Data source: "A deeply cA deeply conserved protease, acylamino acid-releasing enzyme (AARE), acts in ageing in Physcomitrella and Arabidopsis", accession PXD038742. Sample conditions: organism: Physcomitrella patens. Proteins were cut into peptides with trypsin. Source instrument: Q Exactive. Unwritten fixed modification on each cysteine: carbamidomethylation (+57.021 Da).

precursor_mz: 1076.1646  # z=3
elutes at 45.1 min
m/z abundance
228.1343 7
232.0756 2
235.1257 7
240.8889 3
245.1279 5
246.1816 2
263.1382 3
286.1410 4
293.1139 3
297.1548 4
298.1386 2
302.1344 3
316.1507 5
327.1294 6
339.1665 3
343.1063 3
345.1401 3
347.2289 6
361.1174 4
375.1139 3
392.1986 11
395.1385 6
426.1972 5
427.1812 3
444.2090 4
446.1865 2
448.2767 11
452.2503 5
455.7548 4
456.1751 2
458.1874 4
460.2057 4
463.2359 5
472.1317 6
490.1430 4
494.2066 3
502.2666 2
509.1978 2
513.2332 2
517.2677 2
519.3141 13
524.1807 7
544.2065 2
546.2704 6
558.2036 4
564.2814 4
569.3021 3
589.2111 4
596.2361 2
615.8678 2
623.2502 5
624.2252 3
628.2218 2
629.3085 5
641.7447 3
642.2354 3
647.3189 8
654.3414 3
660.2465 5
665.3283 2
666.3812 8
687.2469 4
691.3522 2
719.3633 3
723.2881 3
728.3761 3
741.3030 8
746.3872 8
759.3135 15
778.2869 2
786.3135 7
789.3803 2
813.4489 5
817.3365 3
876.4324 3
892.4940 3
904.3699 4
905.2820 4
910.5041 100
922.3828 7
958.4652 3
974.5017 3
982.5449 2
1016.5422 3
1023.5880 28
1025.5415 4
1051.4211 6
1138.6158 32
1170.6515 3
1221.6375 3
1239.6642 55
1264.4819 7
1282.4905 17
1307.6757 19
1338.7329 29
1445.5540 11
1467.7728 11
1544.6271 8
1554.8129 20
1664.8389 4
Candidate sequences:
* GLDGDSDVYECAYVQSEVTDLPFFATTVK | 99%
Chemical formula: C143H212N32O51S | Calculated mass: 3225.4700 Da | Matched intensity: 72% | From protein: malate dehydrogenase (LOC112294408, A0A2K1J2Y5) | Measured neutral mass: 3225.472 Da | Residues whose order the peaks leave open: G1-D3, G4-D5, S6-D7, C11-A12, V28-K29
Assignments:
228.13 → int VQ
232.08 → int CA
245.13 → int PF
246.18 → y2+
263.14 → int VY
286.14 → b3+
293.11 → int YE
298.14 → int SEV-H2O
302.13 → int SDV
316.15 → int SEV
327.13 → int QSE-H2O
343.11 → int ECA-H2O
345.14 → int QSE
347.23 → y3+
361.12 → int ECA
375.11 → int DGDS
392.20 → int PFF
395.14 → int CAY
444.21 → int VQSE
448.28 → y4+
455.75 → y8++
458.19 → b5+
463.24 → int PFFA
494.21 → int CAYV
519.31 → y5+
524.18 → int YECA
564.28 → int PFFAT
642.24 → b7-H2O+
660.25 → b7+
665.33 → int PFFATT
666.38 → y6+
741.30 → b8-H2O+
759.31 → b8+
813.45 → y7+
892.49 → y8-H2O+
904.37 → b9-H2O+
910.50 → y8+
922.38 → b9+
1023.59 → y9+
1051.42 → b10+
1138.62 → y10+
1239.66 → y11+
1264.48 → b12-H2O+
1282.49 → b12+
1338.73 → y12+
1445.55 → b13+
1467.77 → y13+
1544.63 → b14+
1554.81 → y14+